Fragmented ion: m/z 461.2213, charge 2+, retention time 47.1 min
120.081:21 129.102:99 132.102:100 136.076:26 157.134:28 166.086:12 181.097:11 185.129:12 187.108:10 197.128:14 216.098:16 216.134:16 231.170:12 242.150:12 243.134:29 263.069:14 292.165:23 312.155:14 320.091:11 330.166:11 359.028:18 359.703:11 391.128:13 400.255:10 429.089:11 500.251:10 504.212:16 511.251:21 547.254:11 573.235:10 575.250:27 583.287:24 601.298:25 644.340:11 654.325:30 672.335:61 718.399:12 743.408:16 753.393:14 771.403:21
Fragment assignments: 132.102 is y1 +L; 185.129 is b2 +AL; 504.212 is b5 +M[Oxidation]DG; 575.250 is b6 +A; 242.150 is y2-H2O; 243.134 is y2-NH3; 330.166 is y3-NH3; 511.251 is b6-CH4SO; 157.134 is a2; 547.254 is a6; 216.098 is internal-GAS; 320.091 is internal-M[Oxidation]DG; 391.128 is internal-M[Oxidation]DGA
Candidate: ALM[Oxidation]DGASQL
Match confidence: confident
Modifications: oxidation on M3 | Elemental formula: C37H64N10O15S | Calculated mass: 920.4273 Da | Bond coverage: 4 of 8 | Observed mass: 920.428 Da | Residues the ladder does not order: A1-L2, M3-G5, S7-Q8

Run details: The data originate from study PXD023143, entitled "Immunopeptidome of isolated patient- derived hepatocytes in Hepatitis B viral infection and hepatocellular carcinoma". Material from Homo sapiens was analysed. Experimental condition: extract: HLA-I bound peptides (immunoprecipitation). No protease was added before measurement. Data were collected with HCD fragmentation on Orbitrap Fusion Lumos.